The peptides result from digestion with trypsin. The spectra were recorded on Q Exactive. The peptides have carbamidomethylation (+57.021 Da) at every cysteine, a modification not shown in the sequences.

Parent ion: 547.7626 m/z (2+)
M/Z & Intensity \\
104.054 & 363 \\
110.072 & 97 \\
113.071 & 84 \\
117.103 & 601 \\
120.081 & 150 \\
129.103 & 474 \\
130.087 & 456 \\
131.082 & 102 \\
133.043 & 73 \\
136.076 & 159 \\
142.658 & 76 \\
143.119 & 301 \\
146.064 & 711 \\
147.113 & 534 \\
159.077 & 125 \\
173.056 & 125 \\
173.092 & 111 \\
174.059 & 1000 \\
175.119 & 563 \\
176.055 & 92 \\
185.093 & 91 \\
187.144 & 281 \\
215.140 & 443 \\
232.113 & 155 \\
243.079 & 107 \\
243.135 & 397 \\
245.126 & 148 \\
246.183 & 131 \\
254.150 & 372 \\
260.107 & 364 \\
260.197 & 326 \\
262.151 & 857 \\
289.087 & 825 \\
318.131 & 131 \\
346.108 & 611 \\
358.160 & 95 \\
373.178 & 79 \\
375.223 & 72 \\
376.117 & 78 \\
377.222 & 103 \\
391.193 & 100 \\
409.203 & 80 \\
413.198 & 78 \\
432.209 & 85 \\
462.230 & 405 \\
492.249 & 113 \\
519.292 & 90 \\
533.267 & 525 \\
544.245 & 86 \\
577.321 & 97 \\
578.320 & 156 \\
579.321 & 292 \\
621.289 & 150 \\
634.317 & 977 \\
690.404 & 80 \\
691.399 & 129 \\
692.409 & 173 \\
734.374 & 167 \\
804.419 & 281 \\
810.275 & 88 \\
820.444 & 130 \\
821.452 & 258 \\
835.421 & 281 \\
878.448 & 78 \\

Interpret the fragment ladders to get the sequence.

Precursor m/z = 547.7626, charge = 2+, neutral mass = 1093.511 Da.

We read the y series from the C-terminus, starting from water plus a proton (19.018):
y1 147.113: +128.095 = K
y2 246.183: +99.070 = V
y3 377.222: +131.039 = M
y4 492.249: +115.027 = D
y5 621.289: +129.040 = E
y6 734.374: +113.085 = L/I
y7 835.421: +101.047 = T
The last y ion falls 259.10 short of MH+, which corresponds to a gap that could be C(+57.02) + V, or M + Q

From these steps alone: [gap 259.10]TLEDMVK. Any L could be I.

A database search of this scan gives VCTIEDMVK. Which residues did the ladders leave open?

VC[Carbamidomethyl] accounts for the 259.10 gap (calc. 259.099).
The peptide's calculated mass is 1093.515 Da.

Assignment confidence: 99%
Labelled peaks: M immonium 104.054, y1-H2O 129.103, y1-NH3 130.087, C(cam) immonium 133.043, y1 147.113, a2 232.113, y2 246.183, b2 260.107, y3 377.222, y4 492.249, y5 621.289, y6 734.374, y7 835.421